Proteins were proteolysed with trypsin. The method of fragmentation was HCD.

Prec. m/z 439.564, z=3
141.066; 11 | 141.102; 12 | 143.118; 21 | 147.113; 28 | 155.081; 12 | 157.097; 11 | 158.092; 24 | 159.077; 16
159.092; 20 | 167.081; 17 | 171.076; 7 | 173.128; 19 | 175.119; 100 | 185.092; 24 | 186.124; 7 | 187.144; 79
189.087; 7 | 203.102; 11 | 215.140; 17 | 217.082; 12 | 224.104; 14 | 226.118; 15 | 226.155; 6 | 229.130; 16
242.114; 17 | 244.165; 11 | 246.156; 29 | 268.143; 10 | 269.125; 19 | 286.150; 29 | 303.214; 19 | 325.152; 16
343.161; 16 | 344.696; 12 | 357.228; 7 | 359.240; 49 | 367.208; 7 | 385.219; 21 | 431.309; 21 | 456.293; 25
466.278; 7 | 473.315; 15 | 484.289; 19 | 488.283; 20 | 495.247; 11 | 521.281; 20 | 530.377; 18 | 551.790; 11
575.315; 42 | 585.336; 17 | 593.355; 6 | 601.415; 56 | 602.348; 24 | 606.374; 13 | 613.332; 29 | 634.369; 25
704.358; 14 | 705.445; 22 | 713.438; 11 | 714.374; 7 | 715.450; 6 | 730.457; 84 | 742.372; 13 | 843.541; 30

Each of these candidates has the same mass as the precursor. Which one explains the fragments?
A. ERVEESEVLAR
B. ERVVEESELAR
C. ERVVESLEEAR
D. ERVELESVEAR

The answer is B.

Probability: 0.99
Peak annotations:
- 175.12: y1
- 246.16: y2
- 359.24: y3
- 488.28: y4
- 575.32: y5
- 704.36: y6
- 286.15: b2
- 385.22: b3
- 484.29: b4
- 613.33: b5
- 742.37: b6
- 158.09: y1-NH3
- 229.13: y2-NH3
- 268.14: b2-H2O
- 269.13: b2-NH3
- 367.21: b3-H2O
- 466.28: b4-H2O
- 357.23: a3
- 456.29: a4
- 585.34: a5
- 714.37: a6